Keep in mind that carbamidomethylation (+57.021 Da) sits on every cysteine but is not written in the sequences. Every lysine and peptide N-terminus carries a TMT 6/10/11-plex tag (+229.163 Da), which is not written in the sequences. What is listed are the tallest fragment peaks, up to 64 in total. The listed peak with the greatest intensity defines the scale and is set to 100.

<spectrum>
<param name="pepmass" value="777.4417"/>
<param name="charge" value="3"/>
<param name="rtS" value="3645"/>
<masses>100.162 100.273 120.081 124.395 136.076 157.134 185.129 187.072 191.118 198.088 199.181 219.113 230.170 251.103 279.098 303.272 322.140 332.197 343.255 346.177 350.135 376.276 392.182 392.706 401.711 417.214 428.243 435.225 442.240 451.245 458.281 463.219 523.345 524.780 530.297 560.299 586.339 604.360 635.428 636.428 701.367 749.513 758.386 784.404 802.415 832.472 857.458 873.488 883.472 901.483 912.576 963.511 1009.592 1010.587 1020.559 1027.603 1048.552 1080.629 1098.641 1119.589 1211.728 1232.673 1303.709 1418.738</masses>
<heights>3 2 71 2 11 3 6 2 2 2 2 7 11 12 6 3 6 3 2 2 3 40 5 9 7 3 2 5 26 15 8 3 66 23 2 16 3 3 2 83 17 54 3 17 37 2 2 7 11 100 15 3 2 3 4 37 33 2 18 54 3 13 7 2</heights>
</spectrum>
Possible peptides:
#1 LDQDTVFALAN[+0.9840]YILFK (prob. 0.99)
Modified residues: deamidation on N11; Formula: C105[13C]8H174N20[15N]2O30; Theoretical neutral mass: 2329.2975 Da; Bond coverage: 15 of 15; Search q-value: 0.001; Measured neutral mass: 2329.303 Da; Stretches of unproven order: none
Fragment ions: {"immonium F": 120.08, "immonium Y": 136.08, "int. AL-CO": 157.13, "int. AL": 185.13, "int. AN[+0.9840]": 187.07, "int. FA-CO": 191.12, "int. FA": 219.11, "cleaved tag": 230.17, "int. N[+0.9840]Y-CO": 251.10, "int. N[+0.9840]Y": 279.10, "int. FAL": 332.20, "b1": 343.26, "int. AN[+0.9840]Y": 350.14, "y1": 376.28, "int. N[+0.9840]YI": 392.18, "b2": 458.28, "int. DTVF": 463.22, "y2": 523.35, "b3": 586.34, "y3": 636.43, "b4": 701.37, "y4": 749.51, "b5-H2O": 784.40, "b5": 802.42, "a6": 873.49, "b6-H2O": 883.47, "b6": 901.48, "y5": 912.58, "a7": 1020.56, "y6": 1027.60, "b7": 1048.55, "y7": 1098.64, "b8": 1119.59, "y8": 1211.73, "b9": 1232.67, "b10": 1303.71, "b11": 1418.74}

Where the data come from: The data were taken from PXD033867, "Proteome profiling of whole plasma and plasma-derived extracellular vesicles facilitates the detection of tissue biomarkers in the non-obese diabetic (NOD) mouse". Species of origin: Mus musculus. Recorded for this sample: strain: NOD; fraction: HiRIEF fraction 02. The enzyme used for digestion was trypsin. Run on Q Exactive HF, fragmented with HCD.